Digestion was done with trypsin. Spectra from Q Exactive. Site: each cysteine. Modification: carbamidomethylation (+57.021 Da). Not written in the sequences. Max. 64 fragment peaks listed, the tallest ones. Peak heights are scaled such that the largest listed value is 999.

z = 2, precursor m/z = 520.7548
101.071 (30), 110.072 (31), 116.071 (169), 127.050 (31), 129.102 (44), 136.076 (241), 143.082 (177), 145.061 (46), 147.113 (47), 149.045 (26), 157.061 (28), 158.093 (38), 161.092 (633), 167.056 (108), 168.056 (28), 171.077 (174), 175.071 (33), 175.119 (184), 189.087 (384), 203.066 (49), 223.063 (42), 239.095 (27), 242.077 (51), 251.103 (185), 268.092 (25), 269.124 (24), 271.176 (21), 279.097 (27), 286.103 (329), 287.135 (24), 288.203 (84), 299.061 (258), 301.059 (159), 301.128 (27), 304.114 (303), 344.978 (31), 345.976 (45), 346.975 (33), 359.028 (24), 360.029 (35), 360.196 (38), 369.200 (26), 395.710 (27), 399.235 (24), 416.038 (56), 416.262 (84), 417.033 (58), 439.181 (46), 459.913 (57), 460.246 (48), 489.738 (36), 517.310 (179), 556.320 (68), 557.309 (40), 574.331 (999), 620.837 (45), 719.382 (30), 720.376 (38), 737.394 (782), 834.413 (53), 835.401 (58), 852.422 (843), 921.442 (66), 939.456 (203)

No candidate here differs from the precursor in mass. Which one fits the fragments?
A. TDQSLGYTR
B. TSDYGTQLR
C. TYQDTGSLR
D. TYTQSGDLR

B, which is TSDYGTQLR.

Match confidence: 0.99
Ion assignments: 175.119 is y(1); 288.203 is y(2); 416.262 is y(3); 517.310 is y(4); 574.331 is y(5); 737.394 is y(6); 369.200 is y(6)++; 852.422 is y(7); 939.456 is y(8); 189.087 is b(2); 304.114 is b(3); 158.093 is y(1)-NH3; 271.176 is y(2)-NH3; 399.235 is y(3)-NH3; 556.320 is y(5)-H2O; 557.309 is y(5)-NH3; 719.382 is y(6)-H2O; 360.196 is y(6)-H2O++; 834.413 is y(7)-H2O; 835.401 is y(7)-NH3; 921.442 is y(8)-H2O; 171.077 is b(2)-H2O; 286.103 is b(3)-H2O; 161.092 is a(2); 175.071 is int(SD-CO); 203.066 is int(SD); 251.103 is int(DY-CO); 269.124 is int(GTQ-H2O); 279.097 is int(DY); 287.135 is int(GTQ); 101.071 is imm. Q; 136.076 is imm. Y